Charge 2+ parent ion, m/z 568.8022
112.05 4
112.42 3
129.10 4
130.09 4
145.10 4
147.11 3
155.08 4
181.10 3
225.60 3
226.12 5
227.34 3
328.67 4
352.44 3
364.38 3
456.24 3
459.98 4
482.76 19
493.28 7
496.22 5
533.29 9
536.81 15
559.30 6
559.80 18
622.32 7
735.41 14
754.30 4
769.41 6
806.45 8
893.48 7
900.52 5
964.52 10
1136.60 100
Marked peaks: 1136.60 prec, 482.76 y9^2+, 559.80 prec-18^2+, 536.81 prec-64^2+, 735.41 y6, 964.52 y9, 533.29 y10^2+, 806.45 y7, 893.48 y8, 493.28 y4, 622.32 y5, 900.52 y9-64, 226.12 b3-18, 129.10 y1-18, 130.09 y1-17, 155.08 b2-18, 145.10 a2, 147.11 y1
Best hit: ATASAIEAM(+15.99)KK, probability 99%
Molecular formula: C47H85N13O17S | Calculated mass: 1135.5907 Da | Bond coverage: 8 of 10 | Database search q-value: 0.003 | Protein: TRIO and F-actin-binding protein (TRIOBP, Q9H2D6) | Position in protein: 2154-2164 | Measured neutral mass: 1135.590 Da | Order taken from the database: A8-K10

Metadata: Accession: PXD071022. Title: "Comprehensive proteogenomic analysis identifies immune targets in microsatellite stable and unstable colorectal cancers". The sample was taken from Homo sapiens. Conditions of this sample: material: primary tumor tissue (colon); clinical group: gastrointestinal stromal tumor; extract: HLA class I peptides (W6/32 immunoprecipitation). No protease was added before measurement. Instrument: Orbitrap Ascend.